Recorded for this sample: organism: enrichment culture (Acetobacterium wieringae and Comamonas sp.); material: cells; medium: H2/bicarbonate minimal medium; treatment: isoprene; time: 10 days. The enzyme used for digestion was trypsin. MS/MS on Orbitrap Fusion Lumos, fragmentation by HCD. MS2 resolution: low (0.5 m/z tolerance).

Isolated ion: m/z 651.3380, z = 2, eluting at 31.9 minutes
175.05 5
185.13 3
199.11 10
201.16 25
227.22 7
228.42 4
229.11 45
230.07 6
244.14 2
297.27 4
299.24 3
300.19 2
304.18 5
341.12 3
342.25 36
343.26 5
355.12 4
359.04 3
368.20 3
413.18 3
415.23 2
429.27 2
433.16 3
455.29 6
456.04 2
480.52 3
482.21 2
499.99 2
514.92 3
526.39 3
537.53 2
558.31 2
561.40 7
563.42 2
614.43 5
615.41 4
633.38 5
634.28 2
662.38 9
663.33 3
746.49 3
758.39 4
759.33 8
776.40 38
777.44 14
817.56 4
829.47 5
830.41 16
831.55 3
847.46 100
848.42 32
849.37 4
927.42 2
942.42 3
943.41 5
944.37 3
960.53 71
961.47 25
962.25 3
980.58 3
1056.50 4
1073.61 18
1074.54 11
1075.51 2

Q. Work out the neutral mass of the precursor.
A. 1300.661 Da, calculated as (m/z − 1.00728) × 2.

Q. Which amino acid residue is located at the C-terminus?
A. Arginine, R.

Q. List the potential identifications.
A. DLLLANTQEER
Reliability: firm, 99%

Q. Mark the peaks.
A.
304.18,y2
433.16,y3
561.40,y4
662.38,y5
776.40,y6
847.46,y7
960.53,y8
1073.61,y9
229.11,b2
342.25,b3
455.29,b4
526.39,b5
758.39,y6-H2O
759.33,y6-NH3
829.47,y7-H2O
830.41,y7-NH3
942.42,y8-H2O
980.58,b9-H2O
201.16,a2
663.33,y5 M+1
777.44,y6 M+1
831.55,y7-NH3 M+1
848.42,y7 M+1
961.47,y8 M+1
1074.54,y9 M+1

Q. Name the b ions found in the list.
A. b2, b3, b4 and b5.